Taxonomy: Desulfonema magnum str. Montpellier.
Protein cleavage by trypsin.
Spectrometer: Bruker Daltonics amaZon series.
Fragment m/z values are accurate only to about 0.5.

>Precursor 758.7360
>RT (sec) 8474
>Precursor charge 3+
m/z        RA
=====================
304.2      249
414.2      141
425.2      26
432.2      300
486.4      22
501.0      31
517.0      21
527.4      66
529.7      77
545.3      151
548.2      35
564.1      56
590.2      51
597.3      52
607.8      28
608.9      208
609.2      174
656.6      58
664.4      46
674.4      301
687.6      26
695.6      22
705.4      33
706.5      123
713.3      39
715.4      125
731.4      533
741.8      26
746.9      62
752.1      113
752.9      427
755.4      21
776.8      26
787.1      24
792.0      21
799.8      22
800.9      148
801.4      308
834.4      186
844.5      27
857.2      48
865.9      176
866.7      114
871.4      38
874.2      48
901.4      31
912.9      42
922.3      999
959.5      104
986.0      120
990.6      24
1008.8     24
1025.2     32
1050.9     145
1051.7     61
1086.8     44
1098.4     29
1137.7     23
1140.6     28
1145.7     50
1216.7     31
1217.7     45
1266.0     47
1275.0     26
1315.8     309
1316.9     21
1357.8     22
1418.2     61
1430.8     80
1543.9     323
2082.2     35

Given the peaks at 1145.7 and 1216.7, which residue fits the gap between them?
The residue mass of alanine (A) is 71.0, which matches the gap of 71.0.

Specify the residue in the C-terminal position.
Arginine (R)

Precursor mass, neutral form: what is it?
The neutral mass is 2273.186 Da, from (m/z − 1.00728) × 3.

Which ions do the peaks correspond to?
- y2 +ER, 304.2
- y3 +Q, 432.2
- y4 +L, 545.3
- y5 +E, 674.4
- y6 +G, 731.4
- y7 +L, 844.5
- y8 +D, 959.5
- y9++ +V, 529.7
- b5, 486.4
- b7 +GY, 706.5
- b8 +Q, 834.4
- b10++ +PT, 517.0
- b11 +L, 1145.7
- b12 +A, 1216.7
- b12++, 608.9
- b13 +V, 1315.8
- b14 +D, 1430.8
- b15 +L, 1543.9
- b16++ +G, 801.4
- b17++ +E, 865.9
- b18++ +L, 922.3
- b19++ +Q, 986.0
- b20++ +E, 1050.9
- y3-H2O, 414.2
- y4-H2O, 527.4
- y6-H2O, 713.3
- b16-H2O++, 792.0
- prec-H2O+++, 752.9
- b13 M+1, 1316.9

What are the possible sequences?
MPSAVGYQPTLAVDLGELQER
Estimated probability: 0.99
Lower-ranked matches: n/a

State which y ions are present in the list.
y2, y3, y4, y5, y6, y7, y8 and y9.

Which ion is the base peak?
Identity of m/z 922.3: b18++ - the first 18 residues (MPSAVGYQPTLAVDLGEL), charge 2+.

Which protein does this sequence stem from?
ATP synthase subunit beta (atpD, A0A975BXK7), residues 270 to 290.